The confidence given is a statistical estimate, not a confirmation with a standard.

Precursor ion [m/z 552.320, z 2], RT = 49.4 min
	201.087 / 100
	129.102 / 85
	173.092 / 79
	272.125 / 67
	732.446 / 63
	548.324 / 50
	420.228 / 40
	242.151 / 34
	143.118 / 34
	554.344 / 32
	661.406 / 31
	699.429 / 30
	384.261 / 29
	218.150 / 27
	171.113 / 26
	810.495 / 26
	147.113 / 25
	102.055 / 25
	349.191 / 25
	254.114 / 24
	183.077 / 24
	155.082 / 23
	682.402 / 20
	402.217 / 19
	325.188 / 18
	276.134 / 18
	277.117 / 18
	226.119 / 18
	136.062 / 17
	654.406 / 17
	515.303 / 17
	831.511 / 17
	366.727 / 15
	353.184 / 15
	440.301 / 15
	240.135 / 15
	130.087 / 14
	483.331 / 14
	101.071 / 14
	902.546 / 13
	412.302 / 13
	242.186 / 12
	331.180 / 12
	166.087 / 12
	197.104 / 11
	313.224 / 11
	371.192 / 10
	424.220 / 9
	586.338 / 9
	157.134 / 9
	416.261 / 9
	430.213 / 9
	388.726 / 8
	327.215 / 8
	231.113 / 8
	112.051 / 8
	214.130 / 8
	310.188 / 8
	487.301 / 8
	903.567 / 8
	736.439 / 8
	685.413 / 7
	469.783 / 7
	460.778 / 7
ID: GRIINQKQF [90%]
Monoisotopic mass: 1102.6247 Da
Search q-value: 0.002
Protein match: Aldehyde dehydrogenase family 3 member B1 (ALDH3B1, P43353)
Residues: 283-291
Taxon: Homo sapiens
Neutral mass: 1102.625 Da
Residues whose order the peaks leave open: G1-R2
What each peak is:
	201.087 / 100 ?
	129.102 / 85 ?
	173.092 / 79 ?
	272.125 / 67 ?
	732.446 / 63 ?
	548.324 / 50 ?
	420.228 / 40 ?
	242.151 / 34 ?
	143.118 / 34 ?
	554.344 / 32 b5
	661.406 / 31 ?
	699.429 / 30 ?
	384.261 / 29 ?
	218.150 / 27 ?
	171.113 / 26 ?
	810.495 / 26 b7
	147.113 / 25 ?
	102.055 / 25 ?
	349.191 / 25 ?
	254.114 / 24 ?
	183.077 / 24 ?
	155.082 / 23 ?
	682.402 / 20 b6
	402.217 / 19 ?
	325.188 / 18 ?
	276.134 / 18 y2-H2O
	277.117 / 18 y2-NH3
	226.119 / 18 ?
	136.062 / 17 ?
	654.406 / 17 a6
	515.303 / 17 y8-NH3 2+
	831.511 / 17 ?
	366.727 / 15 ?
	353.184 / 15 ?
	440.301 / 15 b4
	240.135 / 15 ?
	130.087 / 14 ?
	483.331 / 14 ?
	101.071 / 14 immonium Q
	902.546 / 13 ?
	412.302 / 13 a4
	242.186 / 12 ?
	331.180 / 12 ?
	166.087 / 12 y1
	197.104 / 11 b2-NH3
	313.224 / 11 ?
	371.192 / 10 ?
	424.220 / 9 ?
	586.338 / 9 ?
	157.134 / 9 ?
	416.261 / 9 ?
	430.213 / 9 ?
	388.726 / 8 ?
	327.215 / 8 b3
	231.113 / 8 ?
	112.051 / 8 ?
	214.130 / 8 b2
	310.188 / 8 b3-NH3
	487.301 / 8 ?
	903.567 / 8 ?
	736.439 / 8 ?
	685.413 / 7 ?
	469.783 / 7 b8 2+
	460.778 / 7 b8-H2O 2+

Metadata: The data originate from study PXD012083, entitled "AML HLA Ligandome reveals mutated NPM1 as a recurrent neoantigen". Source species: Homo sapiens. Sample conditions: material: peripheral blood mononuclear cells; clinical group: acute myeloid leukemia; extract: HLA-bound peptides (immunoprecipitation). No protease digestion was performed before the peptides were measured. Fragmentation used: HCD.